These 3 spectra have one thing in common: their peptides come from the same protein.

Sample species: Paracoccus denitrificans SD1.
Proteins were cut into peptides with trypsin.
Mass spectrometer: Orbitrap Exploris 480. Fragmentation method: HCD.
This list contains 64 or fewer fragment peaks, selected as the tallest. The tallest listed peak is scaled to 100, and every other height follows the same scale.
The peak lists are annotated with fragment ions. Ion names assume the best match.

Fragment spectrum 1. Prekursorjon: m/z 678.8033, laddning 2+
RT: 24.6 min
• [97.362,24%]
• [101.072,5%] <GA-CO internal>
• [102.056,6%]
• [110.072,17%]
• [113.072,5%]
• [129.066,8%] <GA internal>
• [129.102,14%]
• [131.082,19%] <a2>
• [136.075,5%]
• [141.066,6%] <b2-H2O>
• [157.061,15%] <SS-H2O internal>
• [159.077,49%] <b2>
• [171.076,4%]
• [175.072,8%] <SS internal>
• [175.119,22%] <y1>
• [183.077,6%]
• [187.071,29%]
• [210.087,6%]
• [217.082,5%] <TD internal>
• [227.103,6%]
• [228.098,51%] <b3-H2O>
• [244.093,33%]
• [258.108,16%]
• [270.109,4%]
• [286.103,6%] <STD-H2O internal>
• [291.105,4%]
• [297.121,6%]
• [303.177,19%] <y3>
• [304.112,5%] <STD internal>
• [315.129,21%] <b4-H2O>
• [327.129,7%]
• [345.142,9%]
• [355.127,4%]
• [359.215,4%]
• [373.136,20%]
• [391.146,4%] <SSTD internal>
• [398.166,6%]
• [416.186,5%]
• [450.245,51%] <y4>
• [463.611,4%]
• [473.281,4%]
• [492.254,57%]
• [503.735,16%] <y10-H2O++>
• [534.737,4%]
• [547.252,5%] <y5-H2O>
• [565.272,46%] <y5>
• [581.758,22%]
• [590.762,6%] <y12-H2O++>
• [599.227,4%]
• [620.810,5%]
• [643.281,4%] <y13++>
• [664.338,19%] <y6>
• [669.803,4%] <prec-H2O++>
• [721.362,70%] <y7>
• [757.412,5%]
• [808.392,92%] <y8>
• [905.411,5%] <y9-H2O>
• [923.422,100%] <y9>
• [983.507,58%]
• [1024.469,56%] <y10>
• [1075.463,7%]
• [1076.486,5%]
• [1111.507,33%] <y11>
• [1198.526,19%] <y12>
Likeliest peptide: ASSSTDSGVDFGAR
Estimated probability: 99%

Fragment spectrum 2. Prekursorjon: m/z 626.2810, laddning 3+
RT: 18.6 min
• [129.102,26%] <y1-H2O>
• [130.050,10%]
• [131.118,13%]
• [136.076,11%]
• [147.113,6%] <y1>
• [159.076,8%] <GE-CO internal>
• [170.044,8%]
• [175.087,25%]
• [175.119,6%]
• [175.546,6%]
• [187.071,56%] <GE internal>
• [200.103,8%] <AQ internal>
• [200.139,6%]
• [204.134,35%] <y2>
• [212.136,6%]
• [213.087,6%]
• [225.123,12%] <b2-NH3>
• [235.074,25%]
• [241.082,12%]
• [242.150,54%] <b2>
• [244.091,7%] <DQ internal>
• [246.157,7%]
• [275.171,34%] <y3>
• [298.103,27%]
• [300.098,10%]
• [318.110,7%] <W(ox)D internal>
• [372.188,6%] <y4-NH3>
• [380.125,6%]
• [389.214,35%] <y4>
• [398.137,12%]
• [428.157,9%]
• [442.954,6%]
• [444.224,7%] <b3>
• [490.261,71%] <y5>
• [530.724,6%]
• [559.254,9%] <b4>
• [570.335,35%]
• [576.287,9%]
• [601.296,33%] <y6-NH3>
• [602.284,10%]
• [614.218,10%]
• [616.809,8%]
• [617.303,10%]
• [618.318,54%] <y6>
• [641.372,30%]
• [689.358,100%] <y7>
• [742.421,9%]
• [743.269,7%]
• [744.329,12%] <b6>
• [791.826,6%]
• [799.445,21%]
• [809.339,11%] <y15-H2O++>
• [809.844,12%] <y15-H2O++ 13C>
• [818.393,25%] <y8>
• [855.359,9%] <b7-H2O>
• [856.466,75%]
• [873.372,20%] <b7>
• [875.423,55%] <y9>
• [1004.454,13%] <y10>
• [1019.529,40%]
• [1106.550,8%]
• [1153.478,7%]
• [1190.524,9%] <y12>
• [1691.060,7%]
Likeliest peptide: LQW(ox)DQGEEGEAQTNAGK
Estimated probability: 90%

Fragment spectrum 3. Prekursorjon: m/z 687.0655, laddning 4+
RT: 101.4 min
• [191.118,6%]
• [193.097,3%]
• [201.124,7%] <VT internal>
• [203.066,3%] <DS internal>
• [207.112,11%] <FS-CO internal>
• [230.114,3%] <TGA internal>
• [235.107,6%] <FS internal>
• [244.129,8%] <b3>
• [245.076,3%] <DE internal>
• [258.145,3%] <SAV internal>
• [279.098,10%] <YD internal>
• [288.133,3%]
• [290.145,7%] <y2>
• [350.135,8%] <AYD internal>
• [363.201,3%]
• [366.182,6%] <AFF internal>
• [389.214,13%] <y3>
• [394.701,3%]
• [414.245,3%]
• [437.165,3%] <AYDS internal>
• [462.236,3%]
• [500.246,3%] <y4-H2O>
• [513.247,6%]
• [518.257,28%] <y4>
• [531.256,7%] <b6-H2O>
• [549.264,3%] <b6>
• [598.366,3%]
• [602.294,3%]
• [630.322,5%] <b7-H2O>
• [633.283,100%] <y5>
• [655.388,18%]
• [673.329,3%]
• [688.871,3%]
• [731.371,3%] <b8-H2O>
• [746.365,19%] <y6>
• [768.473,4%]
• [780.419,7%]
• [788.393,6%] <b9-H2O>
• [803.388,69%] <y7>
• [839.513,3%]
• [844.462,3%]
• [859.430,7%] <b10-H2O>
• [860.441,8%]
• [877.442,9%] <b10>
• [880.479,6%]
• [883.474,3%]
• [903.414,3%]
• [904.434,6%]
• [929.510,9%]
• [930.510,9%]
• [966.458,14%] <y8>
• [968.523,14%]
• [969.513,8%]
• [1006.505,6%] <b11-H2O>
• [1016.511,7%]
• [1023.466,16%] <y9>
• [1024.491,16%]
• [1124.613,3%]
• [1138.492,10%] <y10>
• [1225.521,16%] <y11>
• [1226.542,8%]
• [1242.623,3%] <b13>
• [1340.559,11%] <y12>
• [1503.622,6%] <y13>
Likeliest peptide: SVGFSAVTGAFFAYDSN(deam)GYGIDEVDR
Estimated probability: 98%

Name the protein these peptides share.
Outer membrane porin (Pden_2763, A1B5Q3).

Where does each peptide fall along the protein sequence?
ASSSTDSGVDFGAR (102-115), LQWDQGEEGEAQTNAGK (130-146), SVGFSAVTGAFFAYDSNGYGIDEVDR (182-207).

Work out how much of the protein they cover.
In residues: 57 of 373, or 15%.